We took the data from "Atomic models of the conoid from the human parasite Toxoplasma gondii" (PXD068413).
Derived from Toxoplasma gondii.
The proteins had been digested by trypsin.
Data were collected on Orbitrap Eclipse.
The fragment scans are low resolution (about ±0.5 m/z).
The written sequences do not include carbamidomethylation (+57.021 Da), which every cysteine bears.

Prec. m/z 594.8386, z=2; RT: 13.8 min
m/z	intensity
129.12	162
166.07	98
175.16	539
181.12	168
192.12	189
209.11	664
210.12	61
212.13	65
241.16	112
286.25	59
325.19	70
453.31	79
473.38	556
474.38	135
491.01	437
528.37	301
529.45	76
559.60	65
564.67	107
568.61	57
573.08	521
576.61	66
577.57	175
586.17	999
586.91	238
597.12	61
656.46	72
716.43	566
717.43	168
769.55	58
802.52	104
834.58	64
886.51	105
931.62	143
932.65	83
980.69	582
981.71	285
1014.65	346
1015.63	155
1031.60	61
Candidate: TRETLDVAKR
Estimated confidence: 0.99
Modifications: none
Chemical formula: C49H89N17O17
Bonds covered: 5 of 9
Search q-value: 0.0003
Species: Toxoplasma gondii
Residues the ladder does not order: T1-R2, T4-D6, V7-A8
Peak annotations: 586.17 [precursor-H2O 2+], 716.43 [b6], 473.38 [y4], 175.16 [y1], 1014.65 [b9], 717.43 [b6 isotope], 1015.63 [b9 isotope], 931.62 [y8], 474.38 [y4 isotope], 241.16 [b2-NH3], 886.51 [b8], 802.52 [y7], 932.65 [y8 isotope], 286.25 [y2-NH3]